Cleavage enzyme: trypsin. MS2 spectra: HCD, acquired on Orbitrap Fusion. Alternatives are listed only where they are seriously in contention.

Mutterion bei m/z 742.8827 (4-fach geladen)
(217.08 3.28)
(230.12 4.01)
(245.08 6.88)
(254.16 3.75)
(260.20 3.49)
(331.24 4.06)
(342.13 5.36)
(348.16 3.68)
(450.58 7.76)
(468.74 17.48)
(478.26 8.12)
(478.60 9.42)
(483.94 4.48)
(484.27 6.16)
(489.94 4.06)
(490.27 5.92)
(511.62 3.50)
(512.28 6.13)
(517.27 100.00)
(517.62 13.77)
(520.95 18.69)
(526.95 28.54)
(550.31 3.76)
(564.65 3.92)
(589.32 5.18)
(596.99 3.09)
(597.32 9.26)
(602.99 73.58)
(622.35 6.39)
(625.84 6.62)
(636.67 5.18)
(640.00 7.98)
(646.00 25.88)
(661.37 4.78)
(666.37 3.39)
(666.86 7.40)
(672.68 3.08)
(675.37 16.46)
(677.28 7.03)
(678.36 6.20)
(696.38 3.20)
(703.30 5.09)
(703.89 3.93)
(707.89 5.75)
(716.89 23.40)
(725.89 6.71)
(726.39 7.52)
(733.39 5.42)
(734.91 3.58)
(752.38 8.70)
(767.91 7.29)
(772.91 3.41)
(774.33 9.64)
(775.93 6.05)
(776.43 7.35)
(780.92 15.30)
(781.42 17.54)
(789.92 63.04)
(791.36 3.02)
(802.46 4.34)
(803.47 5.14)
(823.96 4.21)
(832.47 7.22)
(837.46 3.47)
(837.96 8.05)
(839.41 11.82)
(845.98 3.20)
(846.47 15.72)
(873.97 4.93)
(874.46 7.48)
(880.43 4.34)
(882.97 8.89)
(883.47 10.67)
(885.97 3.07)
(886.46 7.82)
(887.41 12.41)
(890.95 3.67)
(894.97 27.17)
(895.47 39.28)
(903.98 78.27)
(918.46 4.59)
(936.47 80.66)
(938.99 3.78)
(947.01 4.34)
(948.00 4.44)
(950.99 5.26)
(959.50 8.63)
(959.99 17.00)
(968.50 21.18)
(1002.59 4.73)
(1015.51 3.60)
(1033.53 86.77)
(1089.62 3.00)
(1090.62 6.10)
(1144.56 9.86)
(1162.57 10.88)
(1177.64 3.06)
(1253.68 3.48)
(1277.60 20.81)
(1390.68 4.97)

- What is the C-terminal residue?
  Lysine, K.

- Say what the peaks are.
  260.20 → y_2
331.24 → y_3
589.32 → y_5
752.38 → y_6
839.41 → y_7
936.47 → y_8
468.74 → y_8^2
1033.53 → y_9
517.27 → y_9^2
1162.57 → y_10
1277.60 → y_11
1390.68 → y_12
254.16 → b_2
622.35 → b_5
625.84 → b_10^2
675.37 → b_11^2
450.58 → b_11^3
725.89 → b_12^2
484.27 → b_12^3
789.92 → b_13^2
526.95 → b_13^3
846.47 → b_14^2
564.65 → b_14^3
903.98 → b_15^2
602.99 → b_15^3
968.50 → b_16^2
646.00 → b_16^3
678.36 → b_17^3
918.46 → y_8-H2O
1015.51 → y_9-H2O
1144.56 → y_10-H2O
666.37 → b_11-H2O^2
666.86 → b_11-NH3^2
716.89 → b_12-H2O^2
780.92 → b_13-H2O^2
781.42 → b_13-NH3^2
837.46 → b_14-H2O^2
837.96 → b_14-NH3^2
894.97 → b_15-H2O^2
895.47 → b_15-NH3^2
959.50 → b_16-H2O^2
959.99 → b_16-NH3^2
217.08 → internal-DE-CO
230.12 → internal-TQ
245.08 → internal-DE
342.13 → internal-DEP
348.16 → internal-PSY
677.28 → internal-PSYEEA
703.30 → internal-PPSYEE
726.39 → b_12^2+i

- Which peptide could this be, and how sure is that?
  RPRPDREETLVTQIDEPPSYEEALK 99%

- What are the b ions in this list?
  b2, b5, b10, b11, b12, b13, b14, b15, b16 and b17.

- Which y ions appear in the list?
  y2, y3, y5, y6, y7, y8, y9, y10, y11 and y12.